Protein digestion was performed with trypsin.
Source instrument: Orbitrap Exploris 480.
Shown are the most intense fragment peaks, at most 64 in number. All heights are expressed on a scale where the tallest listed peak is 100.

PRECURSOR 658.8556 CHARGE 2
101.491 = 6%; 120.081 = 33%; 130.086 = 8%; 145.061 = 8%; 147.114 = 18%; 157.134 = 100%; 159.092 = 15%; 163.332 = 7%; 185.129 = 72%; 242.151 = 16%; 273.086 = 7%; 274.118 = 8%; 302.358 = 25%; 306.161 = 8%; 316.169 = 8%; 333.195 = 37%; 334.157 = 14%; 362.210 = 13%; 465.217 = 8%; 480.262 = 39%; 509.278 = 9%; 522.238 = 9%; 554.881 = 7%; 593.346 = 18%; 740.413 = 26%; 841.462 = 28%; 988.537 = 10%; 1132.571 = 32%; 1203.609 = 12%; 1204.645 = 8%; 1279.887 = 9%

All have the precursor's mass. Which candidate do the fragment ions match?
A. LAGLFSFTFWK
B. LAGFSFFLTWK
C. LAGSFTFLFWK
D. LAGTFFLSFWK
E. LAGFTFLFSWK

Answer C: LAGSFTFLFWK.

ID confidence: 99%
Peak identities:
imm F: 120.08
y1-NH3+: 130.09
GS internal: 145.06
y1+: 147.11
a2+: 157.13
imm W: 159.09
b2+: 185.13
b3+: 242.15
FW-CO internal: 306.16
y2-NH3+: 316.17
y2+: 333.20
FW internal: 334.16
TFL internal: 362.21
y3+: 480.26
FTFL internal: 509.28
y4+: 593.35
y5+: 740.41
y6+: 841.46
y7+: 988.54
y9+: 1132.57
y10+: 1203.61